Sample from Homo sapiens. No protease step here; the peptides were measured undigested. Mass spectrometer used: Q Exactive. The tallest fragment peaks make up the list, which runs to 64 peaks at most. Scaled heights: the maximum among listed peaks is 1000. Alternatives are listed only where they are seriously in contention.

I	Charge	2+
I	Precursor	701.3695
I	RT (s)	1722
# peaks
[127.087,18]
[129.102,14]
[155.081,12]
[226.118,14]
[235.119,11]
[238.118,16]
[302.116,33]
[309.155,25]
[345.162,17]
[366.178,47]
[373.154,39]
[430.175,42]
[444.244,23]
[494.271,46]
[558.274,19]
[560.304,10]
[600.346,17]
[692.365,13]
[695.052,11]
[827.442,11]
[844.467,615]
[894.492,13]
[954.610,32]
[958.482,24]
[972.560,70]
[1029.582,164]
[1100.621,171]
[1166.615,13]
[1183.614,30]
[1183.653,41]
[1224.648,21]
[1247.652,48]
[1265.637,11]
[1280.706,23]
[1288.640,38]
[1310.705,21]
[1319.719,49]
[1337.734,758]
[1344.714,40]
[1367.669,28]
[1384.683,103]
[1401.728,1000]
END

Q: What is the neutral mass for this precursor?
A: Taking the proton mass 1.00728 off the m/z and then multiplying by 2 gives 1400.724 Da.

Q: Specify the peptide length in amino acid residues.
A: 13 residues in total.

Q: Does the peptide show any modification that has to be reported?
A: Yes. Modification(s): oxidation on M3.

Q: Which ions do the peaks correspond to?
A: 444.24 is y4, 600.35 is y5, 844.47 is y7, 972.56 is y8, 1029.58 is y9, 1100.62 is y10, 1247.65 is y11, 1344.71 is y12, 155.08 is b2, 302.12 is b3, 373.15 is b4, 430.18 is b5, 558.27 is b6, 1183.61 is b11, 827.44 is y7-NH3, 1183.65 is y11-CH4SO, 1280.71 is y12-CH4SO, 238.12 is b3-CH4SO, 309.16 is b4-CH4SO, 366.18 is b5-CH4SO, 494.27 is b6-CH4SO, 894.49 is b9-CH4SO, 127.09 is a2, 345.16 is a4, 692.37 is precursor-H2O(2+), 1401.73 is precursor

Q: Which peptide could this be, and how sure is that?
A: GPM(+15.99)AGKPFRPQSL
How sure: 0.99

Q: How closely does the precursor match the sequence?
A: The m/z should be 701.3690 in theory, so the error is +0.7 ppm.

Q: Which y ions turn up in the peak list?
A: y4, y5, y7, y8, y9, y10, y11 and y12.

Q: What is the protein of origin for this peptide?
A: Uncharacterized protein FLJ45252 (Q6ZSR9), residues 274 to 286.